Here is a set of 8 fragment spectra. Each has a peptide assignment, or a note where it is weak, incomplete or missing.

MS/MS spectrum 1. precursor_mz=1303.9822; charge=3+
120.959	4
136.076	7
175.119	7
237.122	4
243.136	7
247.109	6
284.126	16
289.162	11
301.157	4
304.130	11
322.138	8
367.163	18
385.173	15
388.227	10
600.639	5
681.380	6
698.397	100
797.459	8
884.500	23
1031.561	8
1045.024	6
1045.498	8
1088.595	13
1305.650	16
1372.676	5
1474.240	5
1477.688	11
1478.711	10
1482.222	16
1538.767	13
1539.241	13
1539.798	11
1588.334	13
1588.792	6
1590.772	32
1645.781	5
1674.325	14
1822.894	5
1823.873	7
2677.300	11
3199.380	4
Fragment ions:
mz,ion
136.076,imm Y
175.119,y1
237.122,a2
243.136,int. LE
247.109,b2-H2O
289.162,y2
304.130,b3-H2O
322.138,b3
385.173,int. PGET
388.227,y3
681.380,y6-NH3
698.397,y6
797.459,y7
884.500,y8
1031.561,y9
1088.595,y10
1372.676,b13-NH3
1477.688,y13
1590.772,y14
1822.894,b18
2677.300,y25
Peptide: YTGLEGDVLGIDRFGASAPGETIIN[-17.0265]EYGFSVPNVVNR
Confidence in the match: 40%

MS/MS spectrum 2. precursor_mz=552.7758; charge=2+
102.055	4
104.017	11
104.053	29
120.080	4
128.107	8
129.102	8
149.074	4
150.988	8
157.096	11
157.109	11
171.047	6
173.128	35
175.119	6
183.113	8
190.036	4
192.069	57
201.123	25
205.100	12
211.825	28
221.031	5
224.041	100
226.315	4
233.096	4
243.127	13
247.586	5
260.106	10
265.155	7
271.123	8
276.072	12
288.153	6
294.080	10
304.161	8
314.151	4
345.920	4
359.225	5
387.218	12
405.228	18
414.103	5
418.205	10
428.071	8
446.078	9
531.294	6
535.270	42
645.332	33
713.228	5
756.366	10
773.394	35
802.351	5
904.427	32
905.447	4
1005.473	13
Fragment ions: no ion series assigned
Peptide: none found

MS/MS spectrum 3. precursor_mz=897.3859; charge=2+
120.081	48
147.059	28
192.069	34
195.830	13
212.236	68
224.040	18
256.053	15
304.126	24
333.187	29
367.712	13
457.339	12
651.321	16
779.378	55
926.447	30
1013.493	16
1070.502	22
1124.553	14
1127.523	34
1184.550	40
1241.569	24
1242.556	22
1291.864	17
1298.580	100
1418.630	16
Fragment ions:
mz,ion
120.081,imm F
304.126,b3-H2O
333.187,y3
651.321,y7
779.378,y9
926.447,y10
1013.493,y11
1070.502,y12
1127.523,y13
1184.550,y14
1241.569,y15
1298.580,y16
Peptide: FSSC[+71.0371]GGGGGSFGAGGGFGSR[+14.0157]
Confidence in the match: 40%

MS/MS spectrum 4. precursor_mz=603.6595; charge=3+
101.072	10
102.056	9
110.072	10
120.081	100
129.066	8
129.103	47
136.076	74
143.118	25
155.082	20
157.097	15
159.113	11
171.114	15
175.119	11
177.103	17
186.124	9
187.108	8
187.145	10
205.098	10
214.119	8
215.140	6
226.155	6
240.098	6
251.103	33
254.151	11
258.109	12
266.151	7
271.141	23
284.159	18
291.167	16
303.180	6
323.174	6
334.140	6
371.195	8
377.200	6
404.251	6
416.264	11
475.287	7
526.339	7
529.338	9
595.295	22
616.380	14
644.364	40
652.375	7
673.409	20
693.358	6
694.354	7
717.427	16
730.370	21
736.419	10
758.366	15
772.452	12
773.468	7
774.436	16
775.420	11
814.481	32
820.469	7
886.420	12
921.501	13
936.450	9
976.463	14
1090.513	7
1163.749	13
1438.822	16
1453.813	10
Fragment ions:
mz,ion
101.072,imm Q
102.056,imm E
175.119,y1
416.264,y4
775.420,y7
Peptide: KLGTQM[+15.9949]KATGEVMAIGR at M+2
Confidence in the match: 35%
Close rivals: KLGTQMKATGEVM[+15.9949]AIGR at M+2, probability 15%
The fragments leave the site open.

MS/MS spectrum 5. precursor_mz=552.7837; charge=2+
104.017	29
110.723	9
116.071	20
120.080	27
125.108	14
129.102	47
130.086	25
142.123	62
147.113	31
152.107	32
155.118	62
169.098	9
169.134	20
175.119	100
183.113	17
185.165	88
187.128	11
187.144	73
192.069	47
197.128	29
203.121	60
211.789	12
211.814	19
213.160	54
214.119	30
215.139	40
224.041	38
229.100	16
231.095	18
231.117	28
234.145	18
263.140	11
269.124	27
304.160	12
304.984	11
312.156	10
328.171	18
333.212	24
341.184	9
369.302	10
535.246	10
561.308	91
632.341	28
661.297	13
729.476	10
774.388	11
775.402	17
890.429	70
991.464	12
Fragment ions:
mz,ion
129.102,y1-H2O
130.086,y1-NH3
147.113,y1
187.144,a2
197.128,b2-H2O
215.139,b2
234.145,y2
312.156,b3-H2O
328.171,int. PMV
333.212,y3
561.308,y5
632.341,y6
775.402,y7
890.429,y8
991.464,y9
Peptide: LTDE[+14.0157]APMVSK
Confidence in the match: 90%
Modified residues: methylation on E4
Error: -0.4 ppm
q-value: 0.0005
Source protein: DEAD-box ATP-dependent RNA helicase CshA (cshA, P96614)
Residues: 434-443
Protein's organism: Bacillus subtilis

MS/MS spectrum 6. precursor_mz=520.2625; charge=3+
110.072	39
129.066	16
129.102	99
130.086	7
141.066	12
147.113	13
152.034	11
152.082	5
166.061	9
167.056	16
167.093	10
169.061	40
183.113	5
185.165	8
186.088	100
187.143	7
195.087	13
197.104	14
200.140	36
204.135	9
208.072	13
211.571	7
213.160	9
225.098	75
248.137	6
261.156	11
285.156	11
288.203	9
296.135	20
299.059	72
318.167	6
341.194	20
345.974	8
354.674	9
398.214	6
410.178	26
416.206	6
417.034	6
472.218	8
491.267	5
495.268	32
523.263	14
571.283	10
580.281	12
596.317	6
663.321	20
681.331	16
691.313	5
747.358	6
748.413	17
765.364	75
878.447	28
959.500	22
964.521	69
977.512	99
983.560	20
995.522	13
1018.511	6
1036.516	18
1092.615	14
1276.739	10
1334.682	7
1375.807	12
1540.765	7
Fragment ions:
mz,ion
110.072,imm H
129.102,y1-H2O
130.086,y1-NH3
147.113,y1
197.104,a2
204.135,y2
225.098,b2
285.156,int. NIG
296.135,b3
354.674,y6++
410.178,b4
472.218,y4
495.268,a5
523.263,b5
571.283,y5
580.281,b6
663.321,b7-H2O
681.331,b7
691.313,y6-NH3
747.358,y7-H2O
765.364,y7
878.447,y8
1018.511,y10-H2O
1036.516,y10
1334.682,y13
Peptide: SHANIGTIGHVDH[+15.9949]GK
Confidence in the match: 35%
Close rivals: SHANIGTIGH[+15.9949]VDHGK, probability 5%
The fragments leave the site open.

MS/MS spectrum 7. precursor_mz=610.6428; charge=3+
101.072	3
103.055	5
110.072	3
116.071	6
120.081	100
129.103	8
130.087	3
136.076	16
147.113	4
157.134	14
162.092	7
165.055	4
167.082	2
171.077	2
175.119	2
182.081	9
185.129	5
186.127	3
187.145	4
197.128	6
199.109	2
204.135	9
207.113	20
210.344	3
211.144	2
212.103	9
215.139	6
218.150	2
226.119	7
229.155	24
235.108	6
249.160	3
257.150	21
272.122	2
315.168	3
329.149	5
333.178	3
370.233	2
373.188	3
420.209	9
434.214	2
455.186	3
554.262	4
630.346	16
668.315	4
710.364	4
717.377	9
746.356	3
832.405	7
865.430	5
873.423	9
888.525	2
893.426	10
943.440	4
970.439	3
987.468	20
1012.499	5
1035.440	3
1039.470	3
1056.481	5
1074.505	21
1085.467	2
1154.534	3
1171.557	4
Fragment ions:
mz,ion
101.072,imm Q
129.103,y1-H2O
130.087,y1-NH3
147.113,y1
204.135,y2
229.155,a2
257.150,b2
315.168,y3-H2O
333.178,y3
370.233,b3
420.209,y4
455.186,int. PNQD
630.346,y6
717.377,y7
832.405,y8
943.440,y9-NH3
1074.505,y10
1154.534,y11-NH3
1171.557,y11
Peptide: LE[+14.0157]ITSTPNQDSPLSEGK
Confidence in the match: 90%
Modified residues: methylation on E2
Error: +0.6 ppm
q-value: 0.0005
Source protein: Superoxide dismutase [Mn] (sodA, P54375)
Residues: 141-157
Protein's organism: Bacillus subtilis

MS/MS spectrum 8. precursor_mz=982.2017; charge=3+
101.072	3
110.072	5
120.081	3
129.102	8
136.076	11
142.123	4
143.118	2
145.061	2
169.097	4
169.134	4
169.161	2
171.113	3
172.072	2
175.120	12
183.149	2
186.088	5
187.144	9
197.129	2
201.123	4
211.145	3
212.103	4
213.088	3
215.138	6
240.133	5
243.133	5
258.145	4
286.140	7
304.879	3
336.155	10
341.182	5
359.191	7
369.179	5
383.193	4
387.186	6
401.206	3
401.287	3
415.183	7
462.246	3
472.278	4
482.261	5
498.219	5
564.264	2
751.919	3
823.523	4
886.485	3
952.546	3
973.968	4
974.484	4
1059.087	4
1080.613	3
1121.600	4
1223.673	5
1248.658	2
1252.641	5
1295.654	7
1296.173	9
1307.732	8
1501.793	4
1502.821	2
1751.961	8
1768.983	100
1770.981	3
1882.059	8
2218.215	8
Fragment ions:
mz,ion
101.072,imm Q
110.072,imm H
136.076,imm Y
143.118,int. GI-CO
171.113,int. GI
175.120,y1
183.149,int. IP-CO
187.144,a2
197.129,b2-H2O
201.123,int. VT
211.145,int. IP
215.138,b2
243.133,int. IE
286.140,int. N[+0.9840]GI
336.155,int. TAY
359.191,a4
369.179,b4-H2O
387.186,b4
401.287,y3
415.183,int. N[+0.9840]GIE
462.246,int. PGIGH
482.261,b5-H2O
823.523,y7
952.546,y8
1080.613,y9
1307.732,y11
1751.961,y16-NH3
1768.983,y16
1882.059,y17
Peptide: LTN[+0.9840]GIEVTAYIPGIGHNLQEHSVVLIR
Confidence in the match: 35%
Close rivals: LTNGIEVTAYIPGIGHN[+0.9840]LQEHSVVLIR, probability 15%
The fragments leave the site open.

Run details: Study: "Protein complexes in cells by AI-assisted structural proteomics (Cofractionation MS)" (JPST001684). Source organism: Bacillus subtilis subsp. subtilis str. 168. Cleaved with trypsin. Recorded on Q Exactive.